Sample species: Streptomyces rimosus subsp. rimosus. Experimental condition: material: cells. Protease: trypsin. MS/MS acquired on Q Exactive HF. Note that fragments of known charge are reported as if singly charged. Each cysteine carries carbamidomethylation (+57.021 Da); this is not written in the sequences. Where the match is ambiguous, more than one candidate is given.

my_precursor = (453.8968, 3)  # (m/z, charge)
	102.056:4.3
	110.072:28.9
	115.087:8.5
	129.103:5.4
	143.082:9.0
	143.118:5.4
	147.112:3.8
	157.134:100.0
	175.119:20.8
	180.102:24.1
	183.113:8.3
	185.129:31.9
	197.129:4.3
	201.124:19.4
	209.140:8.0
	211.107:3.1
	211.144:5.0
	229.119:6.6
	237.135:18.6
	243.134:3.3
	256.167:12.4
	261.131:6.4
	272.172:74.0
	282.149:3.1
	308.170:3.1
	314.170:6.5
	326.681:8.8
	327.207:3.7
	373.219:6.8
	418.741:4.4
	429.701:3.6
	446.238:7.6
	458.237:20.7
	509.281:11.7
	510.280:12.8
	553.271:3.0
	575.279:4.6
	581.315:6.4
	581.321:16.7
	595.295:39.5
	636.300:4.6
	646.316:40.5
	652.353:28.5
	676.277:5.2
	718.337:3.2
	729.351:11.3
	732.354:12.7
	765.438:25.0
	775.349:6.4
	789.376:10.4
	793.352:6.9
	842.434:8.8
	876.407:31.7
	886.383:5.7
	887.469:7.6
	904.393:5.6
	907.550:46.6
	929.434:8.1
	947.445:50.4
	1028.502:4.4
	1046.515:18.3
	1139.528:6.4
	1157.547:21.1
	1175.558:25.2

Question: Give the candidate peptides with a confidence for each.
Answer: AIEVASGHHGEPR
Estimated confidence: 99%
Close rivals: none

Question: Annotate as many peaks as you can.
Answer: 102.056: imm. E, 110.072: imm. H, 157.134: a(2), 175.119: y(1), 185.129: b(2), 201.124: internal EV-28, 211.107: internal EV-18, 229.119: internal EV, 243.134: internal IE, 272.172: y(2), 314.170: b(3), 429.701: y(8)-18^2, 458.237: y(4), 595.295: y(5), 732.354: y(6), 789.376: y(7), 876.407: y(8), 929.434: y(9)-18, 947.445: y(9), 1028.502: y(10)-18, 1046.515: y(10), 1157.547: y(11)-18, 1175.558: y(11)

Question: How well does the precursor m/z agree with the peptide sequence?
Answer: That is an error of -0.4 ppm, since the calculated m/z is 453.8970.

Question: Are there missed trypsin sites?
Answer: No.